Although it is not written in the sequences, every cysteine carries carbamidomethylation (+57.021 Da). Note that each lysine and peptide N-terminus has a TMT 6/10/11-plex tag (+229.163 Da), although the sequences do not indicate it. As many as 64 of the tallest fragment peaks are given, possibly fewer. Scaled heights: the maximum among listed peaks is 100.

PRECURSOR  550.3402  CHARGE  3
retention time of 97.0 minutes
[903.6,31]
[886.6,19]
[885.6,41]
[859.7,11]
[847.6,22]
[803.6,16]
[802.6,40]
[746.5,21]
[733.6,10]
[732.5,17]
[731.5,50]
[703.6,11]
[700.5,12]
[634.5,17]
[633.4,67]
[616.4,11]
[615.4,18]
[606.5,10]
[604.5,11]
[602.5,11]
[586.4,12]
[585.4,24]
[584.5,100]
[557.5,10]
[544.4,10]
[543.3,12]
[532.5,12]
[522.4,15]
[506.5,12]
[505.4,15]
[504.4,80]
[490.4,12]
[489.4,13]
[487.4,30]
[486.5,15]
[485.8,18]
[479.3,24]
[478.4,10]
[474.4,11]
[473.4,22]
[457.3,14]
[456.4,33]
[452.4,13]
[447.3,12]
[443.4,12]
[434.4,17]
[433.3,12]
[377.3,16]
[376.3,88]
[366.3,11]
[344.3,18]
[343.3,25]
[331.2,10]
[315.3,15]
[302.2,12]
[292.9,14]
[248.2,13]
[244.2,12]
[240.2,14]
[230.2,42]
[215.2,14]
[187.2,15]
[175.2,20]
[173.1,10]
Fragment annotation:
- a(1), 315.3
- b(1), 343.3
- y(1), 376.3
- y(1) isotope, 377.3
- b(6)^2+, 452.4
- b(2), 456.4
- b(2) isotope, 457.3
- y(2)-NH3, 487.4
- y(2), 504.4
- y(2) isotope, 505.4
- b(3), 584.5
- b(3) isotope, 585.4
- y(3)-H2O, 615.4
- y(3), 633.4
- y(3) isotope, 634.5
- a(4), 703.6
- b(4), 731.5
- b(4) isotope, 732.5
- y(4), 746.5
- b(5), 802.6
- b(5) isotope, 803.6
- y(5), 847.6
- b(6)-H2O, 885.6
- b(6)-H2O isotope, 886.6
- b(6), 903.6
Suggested sequence: ILQFATLEQK
Probability correct: 0.99
Molecular formula: C71[13C]8H131N15[15N]2O20; Precursor error: +1.4 ppm; Share of listed intensity explained: 60%; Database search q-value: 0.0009; Measured neutral mass: 1647.999 Da

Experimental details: The sample was prepared from Homo sapiens. Cleaved with trypsin. Spectra were recorded on Orbitrap Fusion using HCD fragmentation. MS2 resolution: low (0.5 m/z tolerance).